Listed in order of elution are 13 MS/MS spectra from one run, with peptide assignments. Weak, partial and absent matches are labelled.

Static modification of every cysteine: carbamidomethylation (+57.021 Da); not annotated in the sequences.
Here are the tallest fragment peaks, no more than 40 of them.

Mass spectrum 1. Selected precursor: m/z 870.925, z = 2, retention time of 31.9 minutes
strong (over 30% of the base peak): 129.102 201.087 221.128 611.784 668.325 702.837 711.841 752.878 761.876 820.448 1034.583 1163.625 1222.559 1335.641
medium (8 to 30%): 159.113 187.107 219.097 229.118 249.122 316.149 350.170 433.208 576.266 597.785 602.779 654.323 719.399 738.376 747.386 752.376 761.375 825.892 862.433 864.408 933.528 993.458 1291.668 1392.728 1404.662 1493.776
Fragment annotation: 219.097 [y2 +EA] | 747.386 [y8] | 864.408 [b8] | 993.458 [b9 +E] | 576.266 [b11^2 +TG] | 1222.559 [b12 +A] | 611.784 [b12^2] | 1335.641 [b13 +I] | 668.325 [b13^2] | 711.841 [b14^2 +S] | 761.375 [b15^2 +V] | 825.892 [b16^2 +E] | 201.087 [y2-18] | 602.779 [b12-18^2] | 1404.662 [b14-18] | 702.837 [b14-18^2] | 752.376 [b15-18^2] | 159.113 [int(SV-28)] | 187.107 [int(SV)] | 229.118 [int(VE)] | 316.149 [int(SVE)] | 752.878 [b15-18^2+i] | 761.876 [b15^2+i]
Proposed sequence: KVHNGPCAETGAISVEA at M+1
Certainty: 0.99
Other candidates: none
Explained intensity: 66%

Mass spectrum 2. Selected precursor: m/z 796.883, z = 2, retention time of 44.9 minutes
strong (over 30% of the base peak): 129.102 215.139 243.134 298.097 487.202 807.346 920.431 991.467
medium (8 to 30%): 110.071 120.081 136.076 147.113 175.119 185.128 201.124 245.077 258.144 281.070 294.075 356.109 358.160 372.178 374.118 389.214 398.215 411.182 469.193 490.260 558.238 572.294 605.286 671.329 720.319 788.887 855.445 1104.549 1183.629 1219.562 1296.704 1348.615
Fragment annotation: 147.113 [y1 +K] | 389.214 [y3 +NQ] | 490.260 [y4 +T] | 605.286 [y5 +D] | 720.319 [y6 +D] | 807.346 [y7 +S] | 920.431 [y8 +L] | 991.467 [y9 +A] | 1104.549 [y10 +I] | 1348.615 [y12 +ED] | 243.134 [b2 +LE] | 372.178 [b3 +E] | 487.202 [b4 +D] | 671.329 [b6 +IA] | 129.102 [y1-18] | 258.144 [y2-17] | 469.193 [b4-18] | 215.139 [a2] | 185.128 [int(IA)] | 201.124 [int(LS)] | 245.077 [int(ED)] | 356.109 [int(EED-18)] | 358.160 [int(EDI)] | 374.118 [int(EED)]
Proposed sequence: LEEDIALSDDTNQK at M+2
Certainty: 0.99
Other candidates: none
Explained intensity: 75%

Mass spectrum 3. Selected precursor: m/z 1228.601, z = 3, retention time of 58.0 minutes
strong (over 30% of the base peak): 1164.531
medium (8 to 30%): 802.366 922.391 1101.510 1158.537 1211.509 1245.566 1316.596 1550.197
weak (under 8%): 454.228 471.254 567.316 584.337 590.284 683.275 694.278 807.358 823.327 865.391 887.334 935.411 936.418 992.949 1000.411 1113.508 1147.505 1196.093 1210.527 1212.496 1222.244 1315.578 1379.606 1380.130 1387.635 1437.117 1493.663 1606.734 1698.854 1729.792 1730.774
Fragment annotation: 590.284 [y6] | 802.366 [y8 +PD] | 1101.510 [y11 +PTT] | 1158.537 [y12 +G] | 1245.566 [y13 +S] | 1316.596 [y14 +A] | 1387.635 [y15 +A] | 1729.792 [y19] | 865.391 [y19^2] | 992.949 [y22^2 +PAS] | 1379.606 [y29^2] | 1437.117 [y30^2 +D] | 1493.663 [y31^2 +I] | 1550.197 [y32^2 +L] | 1606.734 [y33^2 +I] | 471.254 [b4] | 584.337 [b5 +I] | 1698.854 [b15] | 935.411 [y21-18^2] | 454.228 [b4-17] | 567.316 [b5-17] | 1222.244 [prec-18^3]
Proposed sequence: QTQLILIDESGNRTEPASPSSAAASGPTTPDEAGASR at M+1
Certainty: 0.90
Other candidates: none
Explained intensity: 45%

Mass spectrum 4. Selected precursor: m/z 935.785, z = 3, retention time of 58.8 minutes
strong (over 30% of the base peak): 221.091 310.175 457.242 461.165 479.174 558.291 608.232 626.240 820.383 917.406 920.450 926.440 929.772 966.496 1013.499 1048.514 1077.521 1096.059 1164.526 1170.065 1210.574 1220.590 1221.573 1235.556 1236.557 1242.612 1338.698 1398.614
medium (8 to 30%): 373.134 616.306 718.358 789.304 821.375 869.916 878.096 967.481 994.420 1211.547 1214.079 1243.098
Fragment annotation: 966.496 [y8] | 1210.574 [y10 +ED] | 869.916 [y15^2] | 920.450 [y16^2 +T] | 1013.499 [y18^2 +SV] | 1077.521 [y19^2 +Q] | 1170.065 [y21^2 +GQ] | 221.091 [b2 +YG] | 1236.557 [b13] | 929.772 [prec-17^3]
Proposed sequence: YGTGSGQQSVTAVETKEDGNSYWLVK at M+1
Certainty: 0.90
Other candidates: none
Explained intensity: 21%

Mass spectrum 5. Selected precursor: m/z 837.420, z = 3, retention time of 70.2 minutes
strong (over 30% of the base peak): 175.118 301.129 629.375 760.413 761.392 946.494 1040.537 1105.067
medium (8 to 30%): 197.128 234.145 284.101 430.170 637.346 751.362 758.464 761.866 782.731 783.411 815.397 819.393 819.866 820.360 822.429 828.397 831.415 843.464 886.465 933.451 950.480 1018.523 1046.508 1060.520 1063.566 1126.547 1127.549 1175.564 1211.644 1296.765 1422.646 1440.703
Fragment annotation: 758.464 [y7] | 1040.537 [y17^2] | 1105.067 [y18^2 +E] | 782.731 [y19^3 +H] | 301.129 [b2 +YH] | 430.170 [b3 +E] | 819.866 [b12^2] | 831.415 [prec-17^3]
Proposed sequence: YHEEFYRPENLCIIITGQVK at M+1
Certainty: 0.55
Other candidates: none

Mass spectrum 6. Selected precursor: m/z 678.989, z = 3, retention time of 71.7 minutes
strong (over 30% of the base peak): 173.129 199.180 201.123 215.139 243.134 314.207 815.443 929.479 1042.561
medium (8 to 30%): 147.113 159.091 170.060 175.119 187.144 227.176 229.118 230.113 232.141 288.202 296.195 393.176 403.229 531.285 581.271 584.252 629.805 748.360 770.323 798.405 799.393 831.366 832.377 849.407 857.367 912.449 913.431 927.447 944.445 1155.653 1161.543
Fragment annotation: 147.113 [y1 +K] | 798.405 [y7] | 927.447 [y8 +E] | 831.366 [b8] | 944.445 [b9 +L] | 531.285 [y5-17] | 832.377 [b8+i]
Proposed sequence: GDLDKACALYESYINSSK at M+1
Certainty: 0.85
Other candidates: none
Explained intensity: 10%

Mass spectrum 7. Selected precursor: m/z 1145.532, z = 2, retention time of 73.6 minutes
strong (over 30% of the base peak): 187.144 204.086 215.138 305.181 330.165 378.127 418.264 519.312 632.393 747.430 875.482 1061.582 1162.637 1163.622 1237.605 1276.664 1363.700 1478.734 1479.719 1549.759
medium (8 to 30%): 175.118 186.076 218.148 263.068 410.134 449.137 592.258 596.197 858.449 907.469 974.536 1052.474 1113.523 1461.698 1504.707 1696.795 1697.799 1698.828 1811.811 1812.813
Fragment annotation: 218.148 [y2 +AK] | 305.181 [y3 +S] | 418.264 [y4 +L] | 519.312 [y5 +T] | 632.393 [y6 +L] | 747.430 [y7 +D] | 875.482 [y8 +Q] | 974.536 [y9 +V] | 1061.582 [y10 +S] | 1162.637 [y11 +T] | 1276.664 [y12 +N] | 1363.700 [y13 +S] | 1478.734 [y14 +D] | 1549.759 [y15 +A] | 1696.795 [y16 +M[Oxidation]] | 1811.811 [y17 +D] | 215.138 [b2 +TI] | 330.165 [b3 +D] | 592.258 [b5 +FD] | 858.449 [y8-17] | 1461.698 [y14-17] | 187.144 [a2] | 263.068 [int(DM[Oxidation])] | 378.127 [int(DFD)] | 410.134 [int(FDM[Oxidation])] | 1697.799 [y16+i] | 1812.813 [y17+i]
Proposed sequence: TIDFDM[Oxidation]ADSNTSVQDLTLSAK at M+2
Certainty: 0.99
Other candidates: none
Explained intensity: 74%

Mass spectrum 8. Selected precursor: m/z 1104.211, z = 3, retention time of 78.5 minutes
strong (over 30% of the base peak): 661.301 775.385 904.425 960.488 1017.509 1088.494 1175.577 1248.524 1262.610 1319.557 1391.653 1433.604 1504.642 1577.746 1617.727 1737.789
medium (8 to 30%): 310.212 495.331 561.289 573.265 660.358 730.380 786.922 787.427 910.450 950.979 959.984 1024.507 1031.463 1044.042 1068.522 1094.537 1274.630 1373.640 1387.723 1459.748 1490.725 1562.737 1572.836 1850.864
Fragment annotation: 561.289 [y5] | 660.358 [y6 +V] | 775.385 [y7 +D] | 904.425 [y8 +E] | 1017.509 [y9 +I] | 1175.577 [y11 +AS] | 1262.610 [y12 +S] | 1391.653 [y13 +E] | 1490.725 [y14 +V] | 1577.746 [y15 +S] | 1737.789 [y16 +C] | 1850.864 [y17 +I] | 1562.737 [y29^2] | 495.331 [b5] | 1459.748 [b14] | 730.380 [b14^2] | 1572.836 [b15 +I] | 786.922 [b15^2] | 910.450 [b17^2 +CS] | 959.984 [b18^2 +V] | 1024.507 [b19^2 +E] | 1373.640 [y13-18] | 950.979 [b18-18^2] | 1094.537 [b21-18^2] | 310.212 [int(PIV)] | 787.427 [b15^2+i] | 960.488 [b18^2+i]
Proposed sequence: GKPIVSVNPHDESVICSVESASIEDVDEAVK at M+1
Certainty: 0.90
Other candidates: none
Explained intensity: 61%

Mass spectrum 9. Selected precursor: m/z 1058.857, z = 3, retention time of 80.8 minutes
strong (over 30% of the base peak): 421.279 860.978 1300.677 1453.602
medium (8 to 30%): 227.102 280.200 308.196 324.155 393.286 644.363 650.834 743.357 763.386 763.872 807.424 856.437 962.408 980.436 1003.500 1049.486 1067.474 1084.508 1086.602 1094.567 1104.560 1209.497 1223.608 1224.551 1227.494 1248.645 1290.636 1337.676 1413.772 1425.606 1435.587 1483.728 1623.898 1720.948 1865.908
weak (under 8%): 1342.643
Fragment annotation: 743.357 [y7] | 856.437 [y8 +L] | 1003.500 [y9 +F] | 1104.560 [y10 +T] | 1300.677 [y12 +PV] | 650.834 [y12^2] | 1413.772 [y13 +I] | 1623.898 [y15 +PI] | 1720.948 [y16 +P] | 860.978 [y16^2] | 980.436 [b8] | 1067.474 [b9 +S] | 1227.494 [b10 +C] | 1453.602 [b12 +PE] | 1209.497 [b10-18] | 1435.587 [b12-18] | 1425.606 [a12] | 227.102 [int(PE)] | 308.196 [int(PPI)] | 324.155 [int(PEP)] | 421.279 [int(PPII)]
Proposed sequence: YQTVHTSYSCPEPPIIPVTFLTSSSYAK at M+1
Certainty: 0.90
Other candidates: none
Explained intensity: 72%

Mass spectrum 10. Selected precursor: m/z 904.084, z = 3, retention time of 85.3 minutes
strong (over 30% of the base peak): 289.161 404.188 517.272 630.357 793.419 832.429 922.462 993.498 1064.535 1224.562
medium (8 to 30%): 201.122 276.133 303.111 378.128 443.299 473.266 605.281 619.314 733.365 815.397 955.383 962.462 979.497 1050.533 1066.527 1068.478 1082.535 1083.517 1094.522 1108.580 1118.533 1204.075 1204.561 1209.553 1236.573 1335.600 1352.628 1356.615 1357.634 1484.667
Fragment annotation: 289.161 [y2 +NR] | 404.188 [y3 +D] | 517.272 [y4 +I] | 630.357 [y5 +L] | 793.419 [y6 +Y] | 922.462 [y7 +E] | 993.498 [y8 +A] | 1064.535 [y9 +A] | 1224.562 [y10 +C] | 1352.628 [y11 +Q] | 619.314 [b5] | 733.365 [b6 +N] | 832.429 [b7 +V] | 979.497 [b8 +F] | 1094.522 [b9 +D] | 1209.553 [b10 +D] | 605.281 [b10^2] | 1356.615 [b11 +F] | 1484.667 [b12 +Q] | 1335.600 [y11-17] | 815.397 [b7-17] | 962.462 [b8-17] | 1066.527 [a9] | 276.133 [int(FQ)] | 303.111 [int(CAA)] | 378.128 [int(FDD)]
Proposed sequence: FTNKQNVFDDFQCAAEYLIDNR at M+2
Certainty: 0.99
Other candidates: none
Explained intensity: 82%

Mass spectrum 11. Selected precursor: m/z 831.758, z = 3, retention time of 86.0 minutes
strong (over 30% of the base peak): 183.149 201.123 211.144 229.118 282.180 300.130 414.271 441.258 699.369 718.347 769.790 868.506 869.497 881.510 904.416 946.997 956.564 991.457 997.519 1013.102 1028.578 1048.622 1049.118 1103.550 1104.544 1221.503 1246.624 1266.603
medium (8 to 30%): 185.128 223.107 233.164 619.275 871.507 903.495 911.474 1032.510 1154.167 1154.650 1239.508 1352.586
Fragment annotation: 414.271 [y4] | 881.510 [y8] | 441.258 [y8^2] | 1028.578 [y9 +F] | 229.118 [b2 +DI] | 1239.508 [b12] | 1352.586 [b13 +I] | 1221.503 [b12-18] | 201.123 [a2]
Proposed sequence: DIATNAENETASIIFPEQLPLGK + a sodium ion in place of a proton (+21.982 Da) (site open)
Certainty: 0.40
Other candidates: none

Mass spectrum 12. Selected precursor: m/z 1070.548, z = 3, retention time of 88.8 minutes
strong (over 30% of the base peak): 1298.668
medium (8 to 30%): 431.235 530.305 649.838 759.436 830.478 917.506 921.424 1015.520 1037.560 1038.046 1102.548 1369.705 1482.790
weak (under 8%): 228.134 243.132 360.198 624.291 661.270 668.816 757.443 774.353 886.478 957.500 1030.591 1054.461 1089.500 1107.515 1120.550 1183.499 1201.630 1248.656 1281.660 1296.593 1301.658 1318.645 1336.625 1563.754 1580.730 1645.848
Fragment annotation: 360.198 [y3 +ANR] | 431.235 [y4 +A] | 530.305 [y5 +V] | 886.478 [y8 +ENI] | 1015.520 [y9 +E] | 1102.548 [y10 +S] | 1201.630 [y11 +V] | 1298.668 [y12 +P] | 649.838 [y12^2] | 1369.705 [y13 +A] | 1482.790 [y14 +L] | 1645.848 [y15 +Y] | 243.132 [b2 +LE] | 661.270 [b6] | 774.353 [b7 +L] | 921.424 [b8 +F] | 1107.515 [b10 +SV] | 1336.625 [b13 +SAA] | 1563.754 [b15 +VQ] | 1089.500 [b10-18] | 228.134 [int(VQ)]
Proposed sequence: LESSDELFSVSAAVQYLAPVSEENIVAANR at M+1
Certainty: 0.99
Other candidates: none
Explained intensity: 66%

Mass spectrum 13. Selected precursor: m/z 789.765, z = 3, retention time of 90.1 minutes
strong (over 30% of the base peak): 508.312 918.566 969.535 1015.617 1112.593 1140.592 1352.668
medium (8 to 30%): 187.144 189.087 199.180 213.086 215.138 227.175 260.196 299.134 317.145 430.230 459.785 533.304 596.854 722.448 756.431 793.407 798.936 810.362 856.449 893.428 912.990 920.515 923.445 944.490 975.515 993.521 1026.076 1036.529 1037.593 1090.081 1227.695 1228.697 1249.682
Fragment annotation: 260.196 [y2 +IK] | 187.144 [y3^2 +L] | 722.448 [y6 +TFT] | 918.566 [y8 +PV] | 459.785 [y8^2] | 1015.617 [y9 +P] | 508.312 [y9^2] | 1227.695 [y11 +PD] | 856.449 [y15^2] | 912.990 [y16^2 +L] | 969.535 [y17^2 +I] | 1026.076 [y18^2 +I] | 189.087 [b2 +TS] | 317.145 [b3 +Q] | 430.230 [b4 +I] | 793.407 [b7 +ILD[Cation:Na]] | 993.521 [b9 +LS] | 1140.592 [b10 +F] | 1352.668 [b12 +PD] | 299.134 [b3-18] | 975.515 [b9-18] | 1112.593 [a10] | 199.180 [int(II-28)] | 213.086 [int(PD)] | 215.138 [int(TL)] | 227.175 [int(II)] | 1228.697 [y11+i]
Proposed sequence: TSQIILDLSFPDPPVTFTLIK, carrying a sodium ion in place of a proton (+21.982 Da) at an undetermined site
Certainty: 0.90
Other candidates: none

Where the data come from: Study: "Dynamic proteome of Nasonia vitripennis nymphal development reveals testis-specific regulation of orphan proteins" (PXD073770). Source organism: Nasonia vitripennis. The sample was digested using trypsin. The instrument in this experiment was Q Exactive HF.